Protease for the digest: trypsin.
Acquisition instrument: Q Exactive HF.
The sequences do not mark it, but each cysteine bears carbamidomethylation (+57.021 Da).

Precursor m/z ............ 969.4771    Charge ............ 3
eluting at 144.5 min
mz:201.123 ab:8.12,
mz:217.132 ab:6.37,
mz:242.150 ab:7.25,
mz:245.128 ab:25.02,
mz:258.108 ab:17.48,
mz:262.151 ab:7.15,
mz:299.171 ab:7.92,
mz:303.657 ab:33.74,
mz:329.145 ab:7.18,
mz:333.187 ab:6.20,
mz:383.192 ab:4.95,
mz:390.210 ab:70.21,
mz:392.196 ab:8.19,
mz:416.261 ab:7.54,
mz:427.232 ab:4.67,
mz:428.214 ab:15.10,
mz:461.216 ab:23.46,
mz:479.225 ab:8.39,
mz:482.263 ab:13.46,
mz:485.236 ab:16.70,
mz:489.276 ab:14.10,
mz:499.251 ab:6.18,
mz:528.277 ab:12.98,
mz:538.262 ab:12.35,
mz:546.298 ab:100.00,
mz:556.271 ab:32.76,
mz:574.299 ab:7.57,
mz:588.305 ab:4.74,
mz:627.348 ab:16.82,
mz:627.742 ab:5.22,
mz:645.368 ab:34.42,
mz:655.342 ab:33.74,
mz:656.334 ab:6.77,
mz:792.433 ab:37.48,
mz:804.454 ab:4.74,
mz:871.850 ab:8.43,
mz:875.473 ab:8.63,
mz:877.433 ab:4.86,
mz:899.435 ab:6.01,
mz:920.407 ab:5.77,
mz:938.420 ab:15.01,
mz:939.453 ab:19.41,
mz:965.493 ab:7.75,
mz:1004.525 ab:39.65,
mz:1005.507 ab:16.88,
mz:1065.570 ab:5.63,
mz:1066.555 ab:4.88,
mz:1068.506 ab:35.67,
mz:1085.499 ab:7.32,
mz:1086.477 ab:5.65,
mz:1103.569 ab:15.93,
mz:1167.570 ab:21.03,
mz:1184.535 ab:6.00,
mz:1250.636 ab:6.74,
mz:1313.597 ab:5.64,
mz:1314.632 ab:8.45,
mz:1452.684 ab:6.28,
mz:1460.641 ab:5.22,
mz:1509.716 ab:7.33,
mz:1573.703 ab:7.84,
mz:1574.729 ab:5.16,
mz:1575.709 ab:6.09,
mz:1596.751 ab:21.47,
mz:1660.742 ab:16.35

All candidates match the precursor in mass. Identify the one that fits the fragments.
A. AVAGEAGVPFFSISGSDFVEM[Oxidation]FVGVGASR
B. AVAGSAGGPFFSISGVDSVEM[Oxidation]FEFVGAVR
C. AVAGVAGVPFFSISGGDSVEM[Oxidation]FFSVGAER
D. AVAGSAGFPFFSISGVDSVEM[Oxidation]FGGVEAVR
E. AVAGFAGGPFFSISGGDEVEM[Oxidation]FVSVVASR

A. The matched b and y ions number 18 for A, 2 for B, 4 for C, 2 for D and 6 for E.

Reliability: very strong
Peak identities: 262.15 (y2), 333.19 (y3), 390.21 (y4), 489.28 (y5), 546.30 (y6), 645.37 (y7), 792.43 (y8), 1068.51 (y10), 1167.57 (y11), 1314.63 (y12), 1573.70 (y15), 1660.74 (y16), 242.15 (b3), 299.17 (b4), 428.21 (b5), 499.25 (b6), 556.27 (b7), 655.34 (b8), 245.13 (y2-NH3), 627.35 (y7-H2O), 875.47 (y9-CH4SO), 1596.75 (y16-CH4SO), 538.26 (b7-H2O), 1574.73 (b17-H2O), 528.28 (a7), 201.12 (int. SI), 258.11 (int. AGE), 329.15 (int. AGEA), 392.20 (int. PFF), 479.23 (int. PFFS)